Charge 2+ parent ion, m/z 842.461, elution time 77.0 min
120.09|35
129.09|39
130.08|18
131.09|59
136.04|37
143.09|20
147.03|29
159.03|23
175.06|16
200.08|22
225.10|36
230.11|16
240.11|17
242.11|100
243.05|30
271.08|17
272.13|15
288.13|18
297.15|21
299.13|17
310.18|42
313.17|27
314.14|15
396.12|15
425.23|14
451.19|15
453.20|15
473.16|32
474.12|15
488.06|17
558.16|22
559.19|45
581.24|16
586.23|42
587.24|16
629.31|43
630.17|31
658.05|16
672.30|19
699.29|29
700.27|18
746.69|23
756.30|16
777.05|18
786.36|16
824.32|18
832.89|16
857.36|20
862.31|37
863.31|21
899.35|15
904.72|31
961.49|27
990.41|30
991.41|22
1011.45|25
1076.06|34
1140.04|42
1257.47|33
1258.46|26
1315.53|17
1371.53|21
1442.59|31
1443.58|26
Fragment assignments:
| m/z | ion |
|---|---|
| 147.03 | y1 +K |
| 310.18 | y2 +Y |
| 473.16 | y3 +Y |
| 586.23 | y4 +L |
| 699.29 | y5 +I |
| 862.31 | y6 +Y |
| 990.41 | y7 +Q |
| 1257.47 | y10 +PGL |
| 629.31 | y10²⁺ |
| 658.05 | y11²⁺ +G |
| 1371.53 | y12 +G |
| 1442.59 | y13 +A |
| 242.11 | b2 +LQ |
| 313.17 | b3 +A |
| 581.24 | b7 |
| 129.09 | y1-H2O |
| 225.10 | b2-NH3 |
| 136.04 | immonium Y |
| 587.24 | y4 M+1 |
| 863.31 | y6 M+1 |
| 991.41 | y7 M+1 |
| 1258.46 | y10 M+1 |
| 1443.58 | y13 M+1 |
Interpretation: LQAGGPGLQYILYYK
Est. probability: 0.99
Could also be: n/a
Formula: C81H122N18O21
Monoisotopic mass: 1682.9032 Da
Explained intensity: 45%
Precursor neutral mass: 1682.907 Da
Order not fixed by the main ion series: L1-Q2, P6-G7

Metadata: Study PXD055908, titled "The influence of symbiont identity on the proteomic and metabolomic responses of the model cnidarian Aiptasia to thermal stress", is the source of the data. The sample derives from Exaiptasia diaphana. The sample: material: host tissue fraction (symbionts removed). Cleavage enzyme: trypsin. Acquisition details: instrument Orbitrap Fusion Lumos, fragmentation HCD. Expect fragment mass errors of up to 0.5 m/z.